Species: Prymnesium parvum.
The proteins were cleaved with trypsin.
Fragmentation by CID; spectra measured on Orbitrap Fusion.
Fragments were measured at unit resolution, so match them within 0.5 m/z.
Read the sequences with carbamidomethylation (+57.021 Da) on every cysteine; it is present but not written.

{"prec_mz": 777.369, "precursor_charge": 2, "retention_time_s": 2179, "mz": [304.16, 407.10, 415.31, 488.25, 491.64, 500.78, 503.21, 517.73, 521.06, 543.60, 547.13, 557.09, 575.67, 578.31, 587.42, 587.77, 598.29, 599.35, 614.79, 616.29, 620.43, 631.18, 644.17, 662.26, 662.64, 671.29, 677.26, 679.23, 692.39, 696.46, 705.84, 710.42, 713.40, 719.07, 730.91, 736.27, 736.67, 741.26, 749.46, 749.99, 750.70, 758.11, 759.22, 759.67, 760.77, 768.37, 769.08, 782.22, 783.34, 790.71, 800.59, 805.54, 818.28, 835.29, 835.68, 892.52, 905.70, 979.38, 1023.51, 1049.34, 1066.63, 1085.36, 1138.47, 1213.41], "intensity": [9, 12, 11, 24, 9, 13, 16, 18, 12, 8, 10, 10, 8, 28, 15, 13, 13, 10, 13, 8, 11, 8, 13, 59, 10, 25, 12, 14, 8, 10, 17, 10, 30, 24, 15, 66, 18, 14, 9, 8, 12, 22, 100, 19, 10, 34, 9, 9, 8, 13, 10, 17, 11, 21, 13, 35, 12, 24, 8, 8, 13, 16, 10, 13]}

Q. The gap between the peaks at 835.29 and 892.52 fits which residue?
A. The gap equals 57.23 and corresponds to glycine (G), which has a residue mass of 57.02.

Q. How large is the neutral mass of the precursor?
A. M = (m/z − 1.00728) × 2 = 1552.723 Da.

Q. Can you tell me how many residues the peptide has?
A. Residues: 15.

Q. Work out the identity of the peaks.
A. y4 = 521.06, y5 +G = 578.31, y7 +SA = 736.27, y8 +V = 835.29, y9 +G = 892.52, y10 +S = 979.38, y11 +S = 1066.63, y12 +M[+15.9949] = 1213.41, y13^2+ +Q = 671.29, b4 = 488.25, b6 +SS = 662.26, b8 +GV = 818.28, y4-H2O = 503.21, y6-H2O = 631.18, y11-NH3 = 1049.34, b5-H2O = 557.09, b6-H2O = 644.17, p-H2O^2+ = 768.37

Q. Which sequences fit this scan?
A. IVQM[+15.9949]SSGVSAGCVSR
ID confidence: 99%
Could also be: none close

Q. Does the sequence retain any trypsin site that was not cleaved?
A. Count: 0.

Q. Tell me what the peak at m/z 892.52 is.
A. Ion y9 is the peak at m/z 892.52: the last 9 residues (GVSAGCVSR), charge 1+.

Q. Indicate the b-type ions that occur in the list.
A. b4, b6 and b8.

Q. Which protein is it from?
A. Uncharacterized protein (AB1Y20_005519, A0AB34J7G5), residues 134 to 148.